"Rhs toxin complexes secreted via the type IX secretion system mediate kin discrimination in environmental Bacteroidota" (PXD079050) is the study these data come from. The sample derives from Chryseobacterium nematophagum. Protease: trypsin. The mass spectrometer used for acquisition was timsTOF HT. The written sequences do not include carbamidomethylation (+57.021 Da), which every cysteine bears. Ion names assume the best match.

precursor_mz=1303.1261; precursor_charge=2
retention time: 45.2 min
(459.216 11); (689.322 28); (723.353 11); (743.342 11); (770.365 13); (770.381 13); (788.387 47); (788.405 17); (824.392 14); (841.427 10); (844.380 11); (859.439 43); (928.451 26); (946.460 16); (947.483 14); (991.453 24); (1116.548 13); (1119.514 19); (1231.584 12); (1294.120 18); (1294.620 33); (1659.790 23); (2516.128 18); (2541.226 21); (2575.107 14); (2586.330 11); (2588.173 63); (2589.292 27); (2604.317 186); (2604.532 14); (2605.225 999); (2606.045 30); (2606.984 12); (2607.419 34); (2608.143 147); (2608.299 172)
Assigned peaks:
743.342 → y7
844.380 → y8
991.453 → y9
1119.514 → y10
1659.790 → y15
689.322 → b6
788.387 → b7
859.439 → b8
946.460 → b9
770.381 → b7-H2O
841.427 → b8-H2O
928.451 → b9-H2O
1294.120 → parent-H2O++
1294.620 → parent-NH3++
2605.225 → parent
First choice: TWSSNLVASPSENIQFTGATGM[Oxidation]YK (90%)
Bonds covered: 8 of 23
Order not fixed by the main ion series: T1-L6, P10-I14, G18-K24